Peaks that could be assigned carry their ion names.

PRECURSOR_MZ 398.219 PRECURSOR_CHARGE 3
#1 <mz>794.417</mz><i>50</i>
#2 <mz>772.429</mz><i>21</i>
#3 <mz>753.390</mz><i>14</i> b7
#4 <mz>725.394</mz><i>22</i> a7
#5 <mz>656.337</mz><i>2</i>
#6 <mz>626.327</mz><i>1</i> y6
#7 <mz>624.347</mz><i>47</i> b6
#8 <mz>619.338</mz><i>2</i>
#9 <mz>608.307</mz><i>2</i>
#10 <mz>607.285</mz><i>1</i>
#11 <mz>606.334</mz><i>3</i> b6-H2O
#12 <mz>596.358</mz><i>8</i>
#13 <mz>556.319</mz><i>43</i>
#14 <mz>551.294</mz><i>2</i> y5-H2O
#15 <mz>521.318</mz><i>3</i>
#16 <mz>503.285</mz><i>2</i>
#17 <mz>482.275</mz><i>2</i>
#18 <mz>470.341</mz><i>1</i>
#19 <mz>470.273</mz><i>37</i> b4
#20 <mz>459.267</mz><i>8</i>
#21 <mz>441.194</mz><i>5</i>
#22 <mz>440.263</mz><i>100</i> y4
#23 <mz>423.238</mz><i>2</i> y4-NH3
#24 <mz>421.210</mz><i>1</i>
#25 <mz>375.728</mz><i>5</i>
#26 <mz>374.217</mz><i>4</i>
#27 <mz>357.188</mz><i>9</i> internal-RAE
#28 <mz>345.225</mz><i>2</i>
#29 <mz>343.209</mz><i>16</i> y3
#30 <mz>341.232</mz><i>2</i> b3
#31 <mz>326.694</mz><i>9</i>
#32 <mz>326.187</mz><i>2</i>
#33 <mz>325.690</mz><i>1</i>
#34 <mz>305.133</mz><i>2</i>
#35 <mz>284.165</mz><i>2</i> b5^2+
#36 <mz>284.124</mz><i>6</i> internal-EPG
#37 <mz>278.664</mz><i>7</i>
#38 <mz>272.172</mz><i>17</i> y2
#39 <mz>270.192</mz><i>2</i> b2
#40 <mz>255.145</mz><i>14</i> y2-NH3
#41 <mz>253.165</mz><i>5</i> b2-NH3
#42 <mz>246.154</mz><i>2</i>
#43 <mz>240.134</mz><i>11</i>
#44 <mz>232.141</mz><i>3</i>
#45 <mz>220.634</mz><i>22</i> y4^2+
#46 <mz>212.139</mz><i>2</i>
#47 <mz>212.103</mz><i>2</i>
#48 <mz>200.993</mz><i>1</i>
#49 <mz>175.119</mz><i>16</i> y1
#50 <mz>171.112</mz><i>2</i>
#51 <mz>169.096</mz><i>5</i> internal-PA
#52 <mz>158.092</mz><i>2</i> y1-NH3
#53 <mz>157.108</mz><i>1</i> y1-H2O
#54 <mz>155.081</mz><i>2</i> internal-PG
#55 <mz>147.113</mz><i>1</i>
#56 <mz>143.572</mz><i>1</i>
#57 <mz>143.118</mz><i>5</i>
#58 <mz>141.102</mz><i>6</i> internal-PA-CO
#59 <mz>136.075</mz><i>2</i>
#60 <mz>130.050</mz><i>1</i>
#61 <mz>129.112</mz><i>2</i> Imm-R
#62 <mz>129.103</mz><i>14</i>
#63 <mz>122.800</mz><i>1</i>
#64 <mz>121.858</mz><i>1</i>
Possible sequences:
#1 LRAEPGEPAPR 99%
Modifications: none
Molecular formula: C51H85N17O16
Calculated monoisotopic mass: 1191.6360 Da
Matched intensity: 61%
Bonds covered: 9 of 10
Protein match: Signal transducing adapter molecule 1 (LOC113493098, A0A7E5VEJ8)
Location: 137-147
Measured neutral mass: 1191.635 Da

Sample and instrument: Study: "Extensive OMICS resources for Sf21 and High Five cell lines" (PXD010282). The study's record names Spodoptera frugiperda and Trichoplusia ni. Experimental condition: strain: High Five; material: cells; extract: tryptic peptides, high pH reversed-phase prefractionated; method: MaxQuant Andromeda peak list, HCD FTMS. enzyme=trypsin. Fragment peaks have been charge-reduced to 1+ wherever their charge could be determined.